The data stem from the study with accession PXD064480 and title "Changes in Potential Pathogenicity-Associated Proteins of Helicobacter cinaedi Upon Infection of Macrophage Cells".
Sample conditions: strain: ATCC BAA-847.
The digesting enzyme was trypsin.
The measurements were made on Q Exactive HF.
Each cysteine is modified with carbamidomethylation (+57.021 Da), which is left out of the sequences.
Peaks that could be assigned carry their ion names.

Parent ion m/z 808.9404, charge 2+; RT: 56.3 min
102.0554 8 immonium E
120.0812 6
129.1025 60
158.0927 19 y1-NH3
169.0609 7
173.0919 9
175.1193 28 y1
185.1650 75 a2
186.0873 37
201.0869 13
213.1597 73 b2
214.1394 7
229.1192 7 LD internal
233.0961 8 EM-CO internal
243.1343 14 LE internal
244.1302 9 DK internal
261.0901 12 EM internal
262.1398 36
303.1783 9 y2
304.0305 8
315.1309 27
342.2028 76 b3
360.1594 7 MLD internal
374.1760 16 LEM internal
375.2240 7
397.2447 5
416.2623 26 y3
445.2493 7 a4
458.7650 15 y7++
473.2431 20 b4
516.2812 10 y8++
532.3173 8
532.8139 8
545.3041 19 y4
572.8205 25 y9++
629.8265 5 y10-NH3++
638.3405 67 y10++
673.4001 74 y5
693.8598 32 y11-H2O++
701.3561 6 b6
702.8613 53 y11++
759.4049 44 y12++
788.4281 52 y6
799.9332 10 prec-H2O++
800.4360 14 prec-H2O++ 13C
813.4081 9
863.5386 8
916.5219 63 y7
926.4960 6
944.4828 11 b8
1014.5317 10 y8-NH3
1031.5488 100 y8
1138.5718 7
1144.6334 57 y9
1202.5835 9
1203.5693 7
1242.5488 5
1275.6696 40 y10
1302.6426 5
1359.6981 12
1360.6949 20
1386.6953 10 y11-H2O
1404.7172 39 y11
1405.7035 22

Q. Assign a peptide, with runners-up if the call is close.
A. VLEMLDKDKEIQR - secure, 99%
Likely co-fragmented peptide: NAEVEM[Oxidation]IHDSVIKD/2 at m/z 808.39, with b2 = 186.09 | y2 = 262.14 | b3 = 315.13 | y3 = 375.22 | y7 = 813.41 | y8 = 926.50